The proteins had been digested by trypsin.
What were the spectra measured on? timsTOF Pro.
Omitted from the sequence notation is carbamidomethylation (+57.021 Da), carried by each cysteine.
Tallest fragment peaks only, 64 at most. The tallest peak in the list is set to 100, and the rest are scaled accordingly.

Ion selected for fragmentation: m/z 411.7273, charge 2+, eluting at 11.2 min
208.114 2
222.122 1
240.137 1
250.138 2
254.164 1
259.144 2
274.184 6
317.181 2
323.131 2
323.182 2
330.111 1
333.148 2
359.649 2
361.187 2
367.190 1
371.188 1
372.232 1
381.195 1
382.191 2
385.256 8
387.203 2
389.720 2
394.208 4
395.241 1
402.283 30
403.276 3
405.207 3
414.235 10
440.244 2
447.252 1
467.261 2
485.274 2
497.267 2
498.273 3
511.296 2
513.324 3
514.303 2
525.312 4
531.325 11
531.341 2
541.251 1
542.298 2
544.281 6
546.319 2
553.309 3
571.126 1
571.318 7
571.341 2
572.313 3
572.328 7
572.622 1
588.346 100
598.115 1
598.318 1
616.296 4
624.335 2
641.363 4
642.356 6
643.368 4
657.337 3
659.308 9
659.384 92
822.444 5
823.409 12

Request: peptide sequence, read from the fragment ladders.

A precursor at m/z 411.7273 with charge 2+ means a neutral mass of 821.440 Da.

y fragments, read from the C-terminus, starting with one water and one proton (19.018):
y2 274.184: +255.166 = a mass that would fit R + V
y3 402.283: +128.099 = K
y4 531.325: +129.042 = E
y5 588.346: +57.021 = G
y6 659.384: +71.038 = A
Gap between the last y ion and the whole peptide (MH+): 163.06 = Y

Result: YAGEK<gap 255.166>, incomplete where a mass is shown.

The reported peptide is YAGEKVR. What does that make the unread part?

VR accounts for the 255.166 gap (calc. 255.170).
The whole peptide comes to 821.440 Da, against 821.440 measured.

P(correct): 99%
Peak labels: y2 (274.184), y3 (402.283), y4 (531.325), y5 (588.346), y6 (659.384), y3-NH3 (385.256), y4-NH3 (514.303), y5-NH3 (571.318), y6-NH3 (642.356), prec (822.444), GEKV internal (414.235)